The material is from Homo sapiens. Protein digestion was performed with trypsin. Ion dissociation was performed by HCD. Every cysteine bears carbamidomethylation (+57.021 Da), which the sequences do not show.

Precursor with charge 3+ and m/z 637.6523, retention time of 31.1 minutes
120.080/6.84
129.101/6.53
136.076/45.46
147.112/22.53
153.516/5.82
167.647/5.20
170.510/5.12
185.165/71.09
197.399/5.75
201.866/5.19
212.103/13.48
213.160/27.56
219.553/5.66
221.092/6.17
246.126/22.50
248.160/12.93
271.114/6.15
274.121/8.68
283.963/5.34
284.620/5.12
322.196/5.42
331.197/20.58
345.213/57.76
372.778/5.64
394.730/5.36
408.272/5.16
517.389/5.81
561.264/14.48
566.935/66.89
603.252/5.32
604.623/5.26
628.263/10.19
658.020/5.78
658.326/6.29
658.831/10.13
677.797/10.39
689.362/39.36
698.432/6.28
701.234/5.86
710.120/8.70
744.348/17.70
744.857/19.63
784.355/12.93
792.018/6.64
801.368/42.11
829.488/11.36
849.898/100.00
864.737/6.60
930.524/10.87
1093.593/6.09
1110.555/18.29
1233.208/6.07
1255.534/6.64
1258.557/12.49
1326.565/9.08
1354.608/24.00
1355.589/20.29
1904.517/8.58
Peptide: VIPNGDGTFRCSYVPTK
Confidence: 90%
Next best: none close
Molecular formula: C84H131N23O26S | Theoretical neutral mass: 1909.9356 Da | Matched intensity: 54% | Bonds covered: 7 of 16 | Organism: Homo sapiens | Neutral mass: 1909.935 Da | Residues whose order the peaks leave open: V1-I2, G5-D6, G7-V14
Fragment annotation:
imm. F	120.080
y1-18	129.101
imm. Y	136.076
y1	147.112
a2	185.165
internal PN	212.103
b2	213.160
y2	248.160
y3	345.213
y15^3	566.935
y11^2	658.326
y11^2 13C	658.831
y13^2	744.348
y14^2	801.368
y15^2	849.898